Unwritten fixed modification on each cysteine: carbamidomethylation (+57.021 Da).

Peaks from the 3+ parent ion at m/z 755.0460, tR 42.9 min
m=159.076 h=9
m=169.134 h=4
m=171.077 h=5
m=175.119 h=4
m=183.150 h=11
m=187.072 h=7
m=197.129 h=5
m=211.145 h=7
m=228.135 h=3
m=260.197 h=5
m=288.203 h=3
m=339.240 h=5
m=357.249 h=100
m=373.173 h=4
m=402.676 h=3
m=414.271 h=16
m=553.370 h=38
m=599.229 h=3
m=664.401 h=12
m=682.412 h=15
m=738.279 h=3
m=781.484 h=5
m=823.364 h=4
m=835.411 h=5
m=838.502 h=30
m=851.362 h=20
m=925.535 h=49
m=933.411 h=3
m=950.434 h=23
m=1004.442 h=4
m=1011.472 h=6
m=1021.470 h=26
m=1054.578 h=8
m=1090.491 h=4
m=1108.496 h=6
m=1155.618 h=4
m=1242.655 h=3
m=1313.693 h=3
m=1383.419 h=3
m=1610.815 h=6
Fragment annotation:
- y2 +LK, 260.197
- y3 +P, 357.249
- y5 +PV, 553.370
- y6 +E, 682.412
- y7 +V, 781.484
- y8 +G, 838.502
- y9 +S, 925.535
- y10 +E, 1054.578
- y11 +T, 1155.618
- y12 +S, 1242.655
- y13 +A, 1313.693
- b2 +GE, 187.072
- b7, 738.279
- b8 +L, 851.362
- b9 +V, 950.434
- b10 +A, 1021.470
- b11 +S, 1108.496
- y3-H2O, 339.240
- y6-H2O, 664.401
- b9-NH3, 933.411
- b10-NH3, 1004.442
- b11-H2O, 1090.491
- a2, 159.076
- a8, 823.364
- int(PV-CO), 169.134
- int(PL-CO), 183.150
- int(PV), 197.129
- int(PL), 211.145
- int(ESGV), 373.173
Top candidate: GENGENHLVASTESGVEPVPLK
Match probability: 99%
Modifications: none
Chemical formula: C96H155N27O36
Explained intensity: 88%
Bonds covered: 14 of 21
Source protein: Uncharacterized protein (A0A3Q0KMI6)
Position in protein: 172-193
Taxon: Schistosoma mansoni
Order taken from the database: G1-E2, N3-H7, P18-V19, L21-K22

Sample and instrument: Derived from Schistosoma mansoni. Experimental condition: material: esophageal fragment; time: adult, 45 days after mouse infection. The digesting enzyme was trypsin.